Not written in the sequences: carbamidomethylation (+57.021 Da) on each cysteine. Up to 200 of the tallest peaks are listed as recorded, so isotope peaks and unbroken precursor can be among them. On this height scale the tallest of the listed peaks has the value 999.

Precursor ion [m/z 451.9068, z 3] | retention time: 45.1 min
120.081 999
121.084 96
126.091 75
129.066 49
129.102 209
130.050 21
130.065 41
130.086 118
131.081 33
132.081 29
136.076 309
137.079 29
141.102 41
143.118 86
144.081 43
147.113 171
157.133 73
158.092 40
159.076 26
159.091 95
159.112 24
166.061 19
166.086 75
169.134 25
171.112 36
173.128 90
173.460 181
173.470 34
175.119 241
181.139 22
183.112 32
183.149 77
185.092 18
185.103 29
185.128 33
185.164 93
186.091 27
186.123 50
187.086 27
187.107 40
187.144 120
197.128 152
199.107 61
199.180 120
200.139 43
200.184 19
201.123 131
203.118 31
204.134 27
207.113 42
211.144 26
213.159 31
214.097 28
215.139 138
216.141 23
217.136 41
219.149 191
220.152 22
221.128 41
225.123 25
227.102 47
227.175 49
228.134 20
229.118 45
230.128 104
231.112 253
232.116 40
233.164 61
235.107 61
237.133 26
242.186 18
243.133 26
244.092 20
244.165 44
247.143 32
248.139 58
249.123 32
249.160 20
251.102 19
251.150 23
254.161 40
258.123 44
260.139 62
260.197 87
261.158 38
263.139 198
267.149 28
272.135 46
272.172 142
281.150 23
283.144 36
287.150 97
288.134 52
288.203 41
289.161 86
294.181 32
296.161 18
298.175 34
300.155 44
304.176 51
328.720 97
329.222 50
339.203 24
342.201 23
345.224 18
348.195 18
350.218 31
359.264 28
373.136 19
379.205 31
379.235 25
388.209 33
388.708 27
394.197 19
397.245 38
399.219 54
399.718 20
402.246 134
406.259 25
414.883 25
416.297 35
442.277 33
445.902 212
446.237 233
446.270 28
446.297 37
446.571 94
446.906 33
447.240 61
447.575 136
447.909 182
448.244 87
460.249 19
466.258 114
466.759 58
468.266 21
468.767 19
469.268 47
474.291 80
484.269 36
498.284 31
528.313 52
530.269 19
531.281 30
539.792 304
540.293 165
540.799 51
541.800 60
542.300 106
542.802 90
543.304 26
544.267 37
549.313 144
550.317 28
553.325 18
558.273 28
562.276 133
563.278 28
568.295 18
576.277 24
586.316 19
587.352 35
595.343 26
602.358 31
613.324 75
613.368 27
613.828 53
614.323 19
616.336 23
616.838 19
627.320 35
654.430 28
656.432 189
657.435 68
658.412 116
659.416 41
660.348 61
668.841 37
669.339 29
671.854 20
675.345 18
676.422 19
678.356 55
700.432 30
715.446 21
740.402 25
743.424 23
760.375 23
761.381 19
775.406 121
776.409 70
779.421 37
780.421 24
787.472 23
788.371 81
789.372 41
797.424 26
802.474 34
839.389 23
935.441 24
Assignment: QFFRPEFLNR 99%
PTMs: none
Formula: C64H92N18O15
Calculated monoisotopic mass: 1352.6990 Da
Intensity explained: 32%
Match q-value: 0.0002
Precursor neutral mass: 1352.699 Da
Labelled peaks:
m/z 120.081: imm. F
m/z 539.792: y8++
m/z 175.119: y1
m/z 446.237: p-H2O+++ iso1
m/z 445.902: p-H2O+++
m/z 540.293: y8++ iso1
m/z 549.313: y4
m/z 402.246: y3
m/z 562.276: b4-NH3
m/z 775.406: y6
m/z 466.258: y7++
m/z 121.084: imm. F iso1
m/z 446.571: p-H2O+++ iso2
m/z 289.161: y2
m/z 788.371: b6-NH3
m/z 613.324: y9++
m/z 776.409: y6 iso1
m/z 660.348: y5-H2O
m/z 466.759: y7++ iso1
m/z 248.139: a2
m/z 678.356: y5
m/z 613.828: y9++ iso1
m/z 540.799: y8++ iso2
m/z 272.135: y2-NH3
m/z 258.123: b2-H2O
m/z 789.372: b6-NH3 iso1
m/z 158.092: y1-NH3
m/z 388.209: y6++
m/z 446.906: p-H2O+++ iso3
m/z 379.205: y6-H2O++
m/z 531.281: y8-NH3++
m/z 563.278: b4-NH3 iso1
m/z 550.317: y4 iso1
m/z 388.708: y6++ iso1
m/z 935.441: b7-NH3
m/z 281.150: b4-H2O++
m/z 394.197: b6-H2O++
m/z 530.269: FRPE internal

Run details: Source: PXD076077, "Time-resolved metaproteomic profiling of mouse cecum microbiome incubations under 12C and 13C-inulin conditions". Digestion: trypsin. Spectra were recorded on Orbitrap Fusion using HCD fragmentation.